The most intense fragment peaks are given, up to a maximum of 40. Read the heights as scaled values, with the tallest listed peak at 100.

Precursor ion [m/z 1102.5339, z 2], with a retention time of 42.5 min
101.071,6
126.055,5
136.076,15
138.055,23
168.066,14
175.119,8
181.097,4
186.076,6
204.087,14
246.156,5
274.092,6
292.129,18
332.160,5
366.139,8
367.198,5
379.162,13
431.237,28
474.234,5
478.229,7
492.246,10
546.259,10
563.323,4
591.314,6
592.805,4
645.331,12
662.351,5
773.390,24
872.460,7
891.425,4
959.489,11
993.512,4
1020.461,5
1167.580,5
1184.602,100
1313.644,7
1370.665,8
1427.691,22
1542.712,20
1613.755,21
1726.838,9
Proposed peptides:
1. VSYQLADGGEPQSVQVDGQAR (99%)
PTMs: none | Elemental formula: C92H146N28O35 | Mass error: +1.2 ppm | Source protein: Tenascin-X (TNXB, P22105) | Measured neutral mass: 2203.053 Da | Residues whose order the peaks leave open: V1-Q4, P11-Q12, G18-Q19
Annotated peaks:
m/z 101.071: Q immonium
m/z 136.076: Y immonium
m/z 175.119: y1
m/z 246.156: y2
m/z 292.129: internal-YQ
m/z 332.160: b3-H2O
m/z 379.162: internal-SYQ
m/z 431.237: y4
m/z 478.229: b4
m/z 492.246: internal-SYQL
m/z 546.259: y5
m/z 563.323: a5
m/z 591.314: b5
m/z 592.805: y11++
m/z 645.331: y6
m/z 662.351: b6
m/z 773.390: y7
m/z 872.460: y8
m/z 891.425: b9
m/z 959.489: y9
m/z 1020.461: b10
m/z 1167.580: y11-NH3
m/z 1184.602: y11
m/z 1313.644: y12
m/z 1370.665: y13
m/z 1427.691: y14
m/z 1542.712: y15
m/z 1613.755: y16
m/z 1726.838: y17

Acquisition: Sample species: Homo sapiens. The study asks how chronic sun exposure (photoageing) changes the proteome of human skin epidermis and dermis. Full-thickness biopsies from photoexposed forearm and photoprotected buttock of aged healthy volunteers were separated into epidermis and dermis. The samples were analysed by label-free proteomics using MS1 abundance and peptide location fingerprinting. The peptides result from digestion with trypsin. MS instrument: Q Exactive.